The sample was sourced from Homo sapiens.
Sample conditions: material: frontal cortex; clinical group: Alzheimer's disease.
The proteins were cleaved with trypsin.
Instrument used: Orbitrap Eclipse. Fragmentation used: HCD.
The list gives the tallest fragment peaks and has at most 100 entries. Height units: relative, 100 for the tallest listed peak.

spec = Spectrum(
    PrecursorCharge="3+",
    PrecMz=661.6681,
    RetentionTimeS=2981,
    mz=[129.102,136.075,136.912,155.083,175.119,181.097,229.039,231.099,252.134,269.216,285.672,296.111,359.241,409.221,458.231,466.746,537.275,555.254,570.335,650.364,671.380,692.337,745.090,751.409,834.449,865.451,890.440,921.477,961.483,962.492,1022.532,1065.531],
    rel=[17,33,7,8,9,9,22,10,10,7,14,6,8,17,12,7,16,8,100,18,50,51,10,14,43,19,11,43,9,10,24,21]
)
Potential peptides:
1) KNNTYAPTATSYTPNLAR | 99%
Formula: C86H135N25O29 | Calculated monoisotopic mass: 1981.9858 Da | Matched intensity: 68% | Backbone bonds with an ion: 10 of 17 | Measured neutral mass: 1981.982 Da | Order not fixed by the main ion series: K1-T4, Y5-A6, P7-T8, P14-N15, L16-A17
Assigned peaks: 175.119 -> y(1); 359.241 -> y(3); 570.335 -> y(5); 285.672 -> y(5) 2+; 671.380 -> y(6); 834.449 -> y(7); 921.477 -> y(8); 1022.532 -> y(9); 458.231 -> b(4); 692.337 -> b(6); 890.440 -> b(8); 961.483 -> b(9); 409.221 -> y(7)-NH3 2+; 136.075 -> Imm-Y; 962.492 -> b(9) M+1
Further peaks fit a co-eluting peptide: EEAENTLQSFR (2+, m/z 662.31): 537.275 -> y(4); 650.364 -> y(5); 751.409 -> y(6); 865.451 -> y(7); 1065.531 -> y(9)